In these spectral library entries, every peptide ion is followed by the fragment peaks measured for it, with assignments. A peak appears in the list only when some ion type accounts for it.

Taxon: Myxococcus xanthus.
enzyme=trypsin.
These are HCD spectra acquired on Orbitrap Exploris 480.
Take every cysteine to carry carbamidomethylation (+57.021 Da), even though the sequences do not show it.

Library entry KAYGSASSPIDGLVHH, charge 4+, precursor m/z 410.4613
picco 275.125: 48 y2-H2O
picco 293.135: 32 y2
picco 296.495: 28 y8+++
picco 326.172: 22 int(PID)
picco 339.174: 14 y6++
picco 392.202: 30 y3
picco 444.241: 96 y8++
picco 489.245: 36 b5-H2O
picco 507.254: 38 b5
picco 562.309: 33 y5
picco 578.292: 30 b6
picco 647.316: 22 b7-H2O
picco 677.340: 100 y6
picco 790.419: 32 y7
Posterior probability: 0.99

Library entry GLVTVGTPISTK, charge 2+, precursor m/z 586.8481
picco 258.144: 10 int(TVG)
picco 270.181: 23 b3
picco 335.193: 15 y3
picco 353.218: 35 b4-H2O
picco 371.230: 18 b4
picco 452.286: 15 b5-H2O
picco 492.789: 4 y10-H2O++
picco 493.286: 4 y10-NH3++
picco 545.330: 33 y5
picco 577.833: 7 parent-H2O++
picco 646.372: 10 y6
picco 685.384: 14 y7-H2O
picco 703.397: 100 y7
picco 784.450: 7 y8-H2O
picco 802.466: 55 y8
picco 886.493: 7 y9-NH3
picco 903.513: 75 y9
picco 1002.584: 14 y10
Posterior probability: 0.99

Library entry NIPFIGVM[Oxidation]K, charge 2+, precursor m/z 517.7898
picco 294.150: 12 y2
picco 372.227: 11 y7-CH4SO++
picco 404.224: 65 y7++
picco 415.234: 5 int(PFIG)
picco 450.239: 18 y4
picco 509.273: 5 parent-NH3++
picco 514.304: 11 int(PFIGV)
picco 563.323: 23 y5
picco 710.395: 17 y6
picco 743.445: 58 y7-CH4SO
picco 807.442: 100 y7
Posterior probability: 0.99